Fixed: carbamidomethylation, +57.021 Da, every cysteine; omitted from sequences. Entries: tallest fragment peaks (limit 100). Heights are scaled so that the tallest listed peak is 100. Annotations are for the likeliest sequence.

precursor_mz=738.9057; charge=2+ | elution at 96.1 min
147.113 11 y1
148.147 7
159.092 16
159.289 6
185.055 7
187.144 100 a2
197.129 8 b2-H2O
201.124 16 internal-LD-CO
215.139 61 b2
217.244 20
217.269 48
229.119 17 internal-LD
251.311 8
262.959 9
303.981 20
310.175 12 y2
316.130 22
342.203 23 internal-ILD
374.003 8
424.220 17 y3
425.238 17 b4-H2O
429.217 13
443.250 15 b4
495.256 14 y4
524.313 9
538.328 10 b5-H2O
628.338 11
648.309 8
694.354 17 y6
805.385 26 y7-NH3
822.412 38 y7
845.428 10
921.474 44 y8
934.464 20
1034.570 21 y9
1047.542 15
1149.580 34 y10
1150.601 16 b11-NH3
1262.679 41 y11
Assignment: TILDLVQQAANYK
Match confidence: 0.99
Modifications: none; Theoretical neutral mass: 1475.7984 Da; Explained intensity: 68%; Cleavages seen: 10 of 12; Neutral mass: 1475.797 Da; Order not shown by the fragments: T1-I2, Q8-A9

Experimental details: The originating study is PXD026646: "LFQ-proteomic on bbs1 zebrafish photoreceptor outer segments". The biological source of the sample is Danio rerio. Sample details: material: photoreceptor outer segments (retina); genotype: bbs1 knockout; time: adult, 5 months; extract: sucrose gradient enriched outer segments. Digested with trypsin. MS2 spectra: HCD, acquired on Q Exactive HF.